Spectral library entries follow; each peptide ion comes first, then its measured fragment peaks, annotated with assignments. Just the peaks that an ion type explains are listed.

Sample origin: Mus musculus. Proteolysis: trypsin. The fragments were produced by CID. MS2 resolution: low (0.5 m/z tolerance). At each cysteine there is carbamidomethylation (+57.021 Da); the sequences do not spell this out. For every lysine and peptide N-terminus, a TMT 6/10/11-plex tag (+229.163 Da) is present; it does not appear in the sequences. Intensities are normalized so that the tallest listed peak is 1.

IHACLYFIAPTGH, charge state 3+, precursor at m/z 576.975
Mz=356.18 rel=0.219 id=b4++ | Mz=393.10 rel=0.033 id=y4-H2O | Mz=411.17 rel=0.330 id=y4 |
Mz=412.16 rel=0.101 id=y4 13C | Mz=412.91 rel=0.520 id=b5++ | Mz=453.09 rel=0.026 id=y8++ |
Mz=480.32 rel=0.323 id=b2 | Mz=482.16 rel=0.392 id=y5 | Mz=483.14 rel=0.079 id=y5 13C |
Mz=494.40 rel=0.922 id=b6++ | Mz=551.12 rel=0.091 id=b3 | Mz=567.95 rel=1.000 id=b7++ |
Mz=571.05 rel=0.164 id=parent-H2O+++ | Mz=595.17 rel=0.324 id=y6 | Mz=596.26 rel=0.129 id=y6 13C |
Mz=624.18 rel=0.342 id=b8++ | Mz=659.73 rel=0.273 id=b9++ | Mz=742.23 rel=0.292 id=y7 |
Mz=743.24 rel=0.143 id=y7 13C | Mz=905.23 rel=0.126 id=y8 | Mz=1018.34 rel=0.030 id=y9
Chance of being right: 99%

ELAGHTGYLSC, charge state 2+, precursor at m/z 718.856
Mz=266.08 rel=0.089 id=y2 | Mz=359.10 rel=0.032 id=b1 | Mz=379.10 rel=0.053 id=y3 |
Mz=472.14 rel=0.023 id=b2 | Mz=529.72 rel=0.839 id=b8++ | Mz=542.09 rel=0.038 id=y4 |
Mz=543.11 rel=0.074 id=b3 | Mz=572.18 rel=0.201 id=a4 | Mz=577.23 rel=0.094 id=b9-H2O++ |
Mz=586.18 rel=0.891 id=b9++ | Mz=599.04 rel=0.041 id=y5 | Mz=600.36 rel=0.062 id=b4 |
Mz=620.70 rel=0.705 id=b10-H2O++ | Mz=629.72 rel=0.772 id=b10++ | Mz=700.39 rel=0.245 id=y6 |
Mz=709.68 rel=1.000 id=parent-H2O++ | Mz=737.13 rel=0.238 id=b5 | Mz=738.02 rel=0.040 id=b5 13C |
Mz=837.03 rel=0.021 id=y7 | Mz=838.19 rel=0.138 id=b6 | Mz=839.06 rel=0.026 id=b6 13C |
Mz=895.16 rel=0.072 id=b7 | Mz=965.15 rel=0.022 id=y9 | Mz=1058.29 rel=0.170 id=b8 |
Mz=1059.31 rel=0.024 id=b8 13C | Mz=1171.45 rel=0.112 id=b9
Chance of being right: 99%

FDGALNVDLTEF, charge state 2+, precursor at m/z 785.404
Mz=277.03 rel=0.177 id=y2-H2O | Mz=396.07 rel=0.287 id=y3 | Mz=509.08 rel=0.072 id=y4 |
Mz=624.23 rel=0.610 id=y5 | Mz=733.16 rel=0.305 id=b5 | Mz=734.35 rel=0.157 id=b5 13C |
Mz=776.31 rel=0.792 id=parent-H2O++ | Mz=837.04 rel=0.161 id=y7 | Mz=847.18 rel=0.203 id=b6 |
Mz=946.24 rel=1.000 id=b7 | Mz=947.29 rel=0.138 id=b7 13C | Mz=1174.56 rel=0.955 id=b9 |
Mz=1275.57 rel=0.939 id=b10
Chance of being right: 99%

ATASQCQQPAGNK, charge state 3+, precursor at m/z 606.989
Mz=358.17 rel=0.590 id=y1-H2O or y5++ | Mz=376.25 rel=0.091 id=y1 | Mz=422.18 rel=0.088 id=y6++ |
Mz=424.71 rel=0.081 id=b6++ | Mz=486.02 rel=0.024 id=y7++ | Mz=488.68 rel=0.157 id=b7++ |
Mz=490.12 rel=0.078 id=y2 | Mz=544.06 rel=0.100 id=b8-H2O++ or b8-NH3++ | Mz=547.20 rel=0.174 id=y3 |
Mz=552.63 rel=1.000 id=b8++ | Mz=560.08 rel=0.023 id=b4 | Mz=566.08 rel=0.040 id=y8++ |
Mz=618.32 rel=0.039 id=y4 | Mz=636.68 rel=0.134 id=b10++ | Mz=665.27 rel=0.081 id=b11++ |
Mz=688.13 rel=0.125 id=b5 | Mz=689.09 rel=0.012 id=b5 13C | Mz=698.17 rel=0.057 id=y5-NH3 |
Mz=715.20 rel=0.701 id=y5 | Mz=716.28 rel=0.087 id=y5 13C | Mz=722.07 rel=0.038 id=b12++ |
Mz=843.22 rel=0.037 id=y6 | Mz=848.14 rel=0.058 id=b6 | Mz=976.41 rel=0.065 id=b7 |
Mz=1104.32 rel=0.290 id=b8
Chance of being right: 99%